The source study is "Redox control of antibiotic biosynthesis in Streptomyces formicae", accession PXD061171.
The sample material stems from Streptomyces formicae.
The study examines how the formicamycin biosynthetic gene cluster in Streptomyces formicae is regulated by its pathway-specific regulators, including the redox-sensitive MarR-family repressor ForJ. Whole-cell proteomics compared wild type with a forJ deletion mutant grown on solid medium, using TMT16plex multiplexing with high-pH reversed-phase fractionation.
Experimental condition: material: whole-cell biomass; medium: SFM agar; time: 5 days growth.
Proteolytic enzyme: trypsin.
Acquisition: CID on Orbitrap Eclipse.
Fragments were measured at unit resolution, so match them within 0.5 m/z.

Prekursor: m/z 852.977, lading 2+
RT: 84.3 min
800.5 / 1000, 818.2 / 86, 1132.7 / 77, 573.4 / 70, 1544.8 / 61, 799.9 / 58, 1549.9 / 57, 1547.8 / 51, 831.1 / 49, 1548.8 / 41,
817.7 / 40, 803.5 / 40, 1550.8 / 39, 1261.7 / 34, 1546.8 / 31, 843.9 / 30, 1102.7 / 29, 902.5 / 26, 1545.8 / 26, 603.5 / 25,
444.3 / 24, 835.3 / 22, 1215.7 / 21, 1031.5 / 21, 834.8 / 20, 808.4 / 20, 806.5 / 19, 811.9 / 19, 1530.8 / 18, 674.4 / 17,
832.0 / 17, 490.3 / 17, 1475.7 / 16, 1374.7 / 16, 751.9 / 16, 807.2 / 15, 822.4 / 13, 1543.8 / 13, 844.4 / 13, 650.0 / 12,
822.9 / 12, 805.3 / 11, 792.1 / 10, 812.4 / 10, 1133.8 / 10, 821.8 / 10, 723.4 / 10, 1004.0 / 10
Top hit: [+304.2071]-GQLAETLDEIGVR
Conf.: 99%
Modified residues: a TMTpro tag on the N-terminus; Elemental formula: C67[13C]7H126N18[15N]2O25; Theoretical neutral mass: 1703.9379 Da; Backbone bonds with an ion: 7 of 12; Taxon: Streptomyces formicae; Precursor neutral mass: 1703.939 Da; Stretches of unproven order: G1-Q2, T6-D8, G11-R13
Fragment annotation:
444.3: y4
573.4: y5
902.5: y8
1031.5: y9
1102.7: y10
1215.7: y11
603.5: b3
803.5: b5
1132.7: b8
1261.7: b9
1374.7: b10
843.9: parent-H2O++
1133.8: b8 13C